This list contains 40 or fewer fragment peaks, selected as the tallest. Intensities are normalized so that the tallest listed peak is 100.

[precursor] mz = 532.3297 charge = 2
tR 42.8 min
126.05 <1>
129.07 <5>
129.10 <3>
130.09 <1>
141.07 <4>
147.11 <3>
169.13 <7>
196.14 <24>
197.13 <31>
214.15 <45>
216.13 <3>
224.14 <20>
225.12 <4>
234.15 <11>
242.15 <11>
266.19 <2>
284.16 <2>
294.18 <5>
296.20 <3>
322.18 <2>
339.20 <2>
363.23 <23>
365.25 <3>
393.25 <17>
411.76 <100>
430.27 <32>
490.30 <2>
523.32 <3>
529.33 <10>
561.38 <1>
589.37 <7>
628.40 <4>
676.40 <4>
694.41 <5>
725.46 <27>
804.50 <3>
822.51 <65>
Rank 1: QLPPVVPVSK
Confidence: 0.99
Runners-up: none
Elemental formula: C50H86N12O13; Calculated monoisotopic mass: 1062.6437 Da; Intensity explained: 90%; Cleavages seen: 7 of 9; Protein: Telethonin (TCAP, O15273); Taxon: Homo sapiens; Observed mass: 1062.645 Da
Annotated peaks: y1-H2O at 129.10; y1-NH3 at 130.09; y1 at 147.11; int PV-CO at 169.13; int PV at 197.13; a2 at 214.15; y2-H2O at 216.13; b2-H2O at 224.14; b2-NH3 at 225.12; y2 at 234.15; b2 at 242.15; int PVS at 284.16; int PPV at 294.18; int PVV at 296.20; b3-NH3 at 322.18; b3 at 339.20; y7(2+) at 363.23; int PPVV at 393.25; y8(2+) at 411.76; y4 at 430.27; int PPVVP at 490.30; precursor-H2O(2+) at 523.32; y5 at 529.33; int PPVVPV at 589.37; y6 at 628.40; y7 at 725.46; y8-H2O at 804.50; y8 at 822.51

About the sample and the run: The sample was sourced from Homo sapiens. The sample was digested using trypsin. Peptides were fragmented with HCD.